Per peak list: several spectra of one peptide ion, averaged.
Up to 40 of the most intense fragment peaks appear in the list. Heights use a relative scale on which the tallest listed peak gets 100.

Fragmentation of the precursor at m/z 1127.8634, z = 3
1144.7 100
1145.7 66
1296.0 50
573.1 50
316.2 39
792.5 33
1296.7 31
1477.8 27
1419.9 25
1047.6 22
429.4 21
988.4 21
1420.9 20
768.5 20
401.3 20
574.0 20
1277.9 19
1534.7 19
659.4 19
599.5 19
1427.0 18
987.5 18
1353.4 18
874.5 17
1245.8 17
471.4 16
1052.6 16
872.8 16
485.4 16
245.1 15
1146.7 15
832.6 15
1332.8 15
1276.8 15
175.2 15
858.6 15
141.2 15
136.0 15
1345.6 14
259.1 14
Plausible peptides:
#1 APFITFDPEEEEEEAEVSSTPPLTHQAPQR	high, 99%
Chemical formula: C148H221N37O54
Intensity explained: 68%
Bonds covered: 16 of 29
Peak assignments: 141.2: a_2; 175.2: y_1; 316.2: b_3; 401.3: a_4; 429.4: b_4; 471.4: y_4; 573.1: y_10++; 599.5: y_5; 659.4: b_6-H2O; 792.5: b_7; 832.6: b_14++; 1047.6: y_9; 1144.7: y_10; 1145.7: y_10 M+1; 1245.8: y_11; 1276.8: b_11; 1296.0: y_23++; 1332.8: y_12; 1353.4: y_24++; 1419.9: y_13; 1420.9: y_13 M+1; 1427.0: y_25++; 1534.7: b_13

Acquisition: The sample was obtained from Zea mays. Fragmentation method: HCD. Expect fragment mass errors of up to 0.5 m/z.